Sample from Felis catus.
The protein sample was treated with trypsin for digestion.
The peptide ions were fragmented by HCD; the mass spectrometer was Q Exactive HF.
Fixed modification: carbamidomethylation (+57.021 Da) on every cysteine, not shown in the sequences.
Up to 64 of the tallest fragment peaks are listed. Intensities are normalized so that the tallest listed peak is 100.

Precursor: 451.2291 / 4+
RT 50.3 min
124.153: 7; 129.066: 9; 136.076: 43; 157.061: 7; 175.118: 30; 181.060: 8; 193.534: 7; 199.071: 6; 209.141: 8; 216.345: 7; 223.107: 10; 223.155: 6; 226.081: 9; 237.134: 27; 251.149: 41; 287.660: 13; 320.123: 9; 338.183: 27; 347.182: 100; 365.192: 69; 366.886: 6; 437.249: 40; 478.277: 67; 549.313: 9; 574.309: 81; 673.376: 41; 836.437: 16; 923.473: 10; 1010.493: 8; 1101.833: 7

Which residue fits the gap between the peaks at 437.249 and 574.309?
The gap amounts to 137.060; the matching residue is histidine (H) at residue mass 137.059.

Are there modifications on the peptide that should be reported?
No, none.

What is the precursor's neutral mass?
1800.887 Da, calculated as (m/z − 1.00728) × 4.

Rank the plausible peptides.
HLNLAENSSYVHVYR 99%

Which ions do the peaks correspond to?
Y immonium (136.08); y1 (175.12); int(VH-28) (209.14); a2 (223.16); int(VH) (237.13); b2 (251.15); y4^2 (287.66); y2 (338.18); b3-18 (347.18); b3 (365.19); y3 (437.25); b4 (478.28); b5 (549.31); y4 (574.31); y5 (673.38); y6 (836.44); y7 (923.47); y8 (1010.49)

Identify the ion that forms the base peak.
What appears at m/z 347.182 is b3-18, namely the first 3 residues (HLN), charge 1+ after loss of water.

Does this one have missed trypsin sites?
Missed cleavages: none.

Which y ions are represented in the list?
y1, y2, y3, y4, y5, y6, y7 and y8.

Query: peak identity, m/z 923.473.
The ion y7 accounts for m/z 923.473: the last 7 residues (SYVHVYR), charge 1+.